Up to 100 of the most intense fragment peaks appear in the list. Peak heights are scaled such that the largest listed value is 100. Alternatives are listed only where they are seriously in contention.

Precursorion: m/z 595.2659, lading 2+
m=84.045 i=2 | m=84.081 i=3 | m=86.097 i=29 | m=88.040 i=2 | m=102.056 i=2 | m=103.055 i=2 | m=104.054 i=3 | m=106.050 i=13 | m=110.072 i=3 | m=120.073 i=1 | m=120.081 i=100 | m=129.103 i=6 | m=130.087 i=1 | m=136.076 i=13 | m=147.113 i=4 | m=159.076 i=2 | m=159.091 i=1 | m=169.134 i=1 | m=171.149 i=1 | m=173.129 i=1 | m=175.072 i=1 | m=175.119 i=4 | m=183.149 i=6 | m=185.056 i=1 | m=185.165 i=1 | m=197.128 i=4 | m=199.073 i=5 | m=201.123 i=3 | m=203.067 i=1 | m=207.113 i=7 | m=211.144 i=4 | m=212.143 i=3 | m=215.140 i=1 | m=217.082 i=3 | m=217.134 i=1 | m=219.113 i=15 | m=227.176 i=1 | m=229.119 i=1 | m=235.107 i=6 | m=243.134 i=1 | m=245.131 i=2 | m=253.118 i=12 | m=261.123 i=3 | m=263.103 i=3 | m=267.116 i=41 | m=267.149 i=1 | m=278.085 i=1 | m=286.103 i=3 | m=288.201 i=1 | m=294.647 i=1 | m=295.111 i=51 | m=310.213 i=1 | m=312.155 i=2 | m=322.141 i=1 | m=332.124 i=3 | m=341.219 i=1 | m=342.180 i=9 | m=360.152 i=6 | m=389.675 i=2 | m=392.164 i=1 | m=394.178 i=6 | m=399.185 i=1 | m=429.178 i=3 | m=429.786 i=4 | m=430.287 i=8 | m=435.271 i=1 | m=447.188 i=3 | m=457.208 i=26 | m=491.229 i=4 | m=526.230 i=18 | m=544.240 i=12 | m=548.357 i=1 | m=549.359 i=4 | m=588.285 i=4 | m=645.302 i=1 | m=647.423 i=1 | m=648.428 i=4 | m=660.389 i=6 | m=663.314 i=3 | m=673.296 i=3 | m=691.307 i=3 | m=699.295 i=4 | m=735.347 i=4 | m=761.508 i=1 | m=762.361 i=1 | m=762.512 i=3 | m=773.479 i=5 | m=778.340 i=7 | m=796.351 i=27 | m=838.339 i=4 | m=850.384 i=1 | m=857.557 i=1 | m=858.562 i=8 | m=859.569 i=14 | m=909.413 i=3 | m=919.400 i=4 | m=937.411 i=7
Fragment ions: 120.081 (immonium F); 295.111 (b2); 267.116 (a2); 796.351 (y7); 457.208 (PPFD internal); 136.076 (immonium Y); 106.050 (y1); 253.118 (y2); 544.240 (PPFDS internal); 342.180 (PPF internal); 937.411 (b8); 778.340 (y7-H2O); 235.107 (y2-H2O); 394.178 (b3); 360.152 (PFD internal); 491.229 (b4); 699.295 (y6); 588.285 (b5); 197.128 (VP internal); 919.400 (b8-H2O); 735.347 (b6); 691.307 (PPFDSF internal); 447.188 (PFDS internal); 909.413 (a8); 263.103 (FD internal); 104.054 (immonium M); 88.040 (y1-H2O); 169.134 (VP-CO internal); 203.067 (DS internal); 185.056 (DS-H2O internal); 175.072 (DS-CO internal); 322.141 (y3-H2O); 850.384 (b7)
Suggested sequence: YMVPPFDSFS
Confidence: 99%
Precursor mass error: +0.9 ppm; Explained intensity: 62%; Protein: Carboxylic ester hydrolase (PSYICH_LOCUS13449, A0A9P0GKW7); Protein's organism: Psylliodes chrysocephalus; Observed mass: 1188.517 Da; Order not shown by the fragments: Y1-M2
Further peaks fit a co-eluting peptide: ESLPLVIFLR, 2+, precursor 593.86. Ions: 175.119 (y1); 217.082 (b2); 288.201 (y2); 435.271 (y3); 548.357 (y4); 647.423 (y5); 857.557 (y7)

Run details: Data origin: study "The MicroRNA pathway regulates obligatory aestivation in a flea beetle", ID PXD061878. The sample was sourced from Psylliodes chrysocephalus. Sample details: material: whole body, adult females (pool of 4). Enzyme used for proteolysis: trypsin. The instrument was Q Exactive, and the fragmentation method was HCD.